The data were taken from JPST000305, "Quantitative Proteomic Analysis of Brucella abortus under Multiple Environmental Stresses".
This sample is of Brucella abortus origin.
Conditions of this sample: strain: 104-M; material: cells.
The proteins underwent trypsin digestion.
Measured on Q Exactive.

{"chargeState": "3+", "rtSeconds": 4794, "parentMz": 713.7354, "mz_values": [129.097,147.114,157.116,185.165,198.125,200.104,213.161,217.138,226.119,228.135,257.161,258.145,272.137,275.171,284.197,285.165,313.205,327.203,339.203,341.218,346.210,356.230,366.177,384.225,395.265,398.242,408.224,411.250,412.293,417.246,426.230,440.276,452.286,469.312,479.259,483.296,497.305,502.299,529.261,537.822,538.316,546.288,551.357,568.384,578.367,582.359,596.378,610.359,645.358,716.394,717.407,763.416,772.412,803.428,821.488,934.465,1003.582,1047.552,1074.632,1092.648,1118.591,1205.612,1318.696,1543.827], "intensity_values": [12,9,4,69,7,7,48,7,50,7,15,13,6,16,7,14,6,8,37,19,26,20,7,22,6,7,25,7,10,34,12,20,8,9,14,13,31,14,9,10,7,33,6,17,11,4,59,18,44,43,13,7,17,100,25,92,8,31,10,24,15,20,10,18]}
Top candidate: IVAGVGVPQLSAIMSAVEAAQK
Confidence in the match: almost certain
Molecular formula: C94H163N25O29S
Precursor error: +3.5 ppm
Source protein: Inosine-5'-monophosphate dehydrogenase (guaB, Q577G1)
Precursor neutral mass: 2138.184 Da
Stretches of unproven order: I1-V2, V5-G6, P8-Q9
Peak identities: y1 at 147.114, y2 at 275.171, y3 at 346.210, y4 at 417.246, y5 at 546.288, y6 at 645.358, y7 at 716.394, y8 at 803.428, y9 at 934.465, y10 at 1047.552, y11 at 1118.591, y12 at 1205.612, y13 at 1318.696, y15 at 1543.827, y15^2 at 772.412, b2 at 213.161, b3 at 284.197, b4 at 341.218, b6 at 497.305, b7 at 596.378, b9 at 821.488, b12 at 1092.648, y2-18 at 257.161, y2-17 at 258.145, y5-17 at 529.261, y15-18^2 at 763.416, b7-18 at 578.367, b11-18 at 1003.582, b12-18 at 1074.632, a2 at 185.165, a6 at 469.312, a7 at 568.384, internal-PQ-28 at 198.125, internal-AQ at 200.104, internal-PQ at 226.119, internal-VAG at 228.135, internal-VAGV at 327.203, internal-PQL at 339.203, internal-PQLSAI at 610.359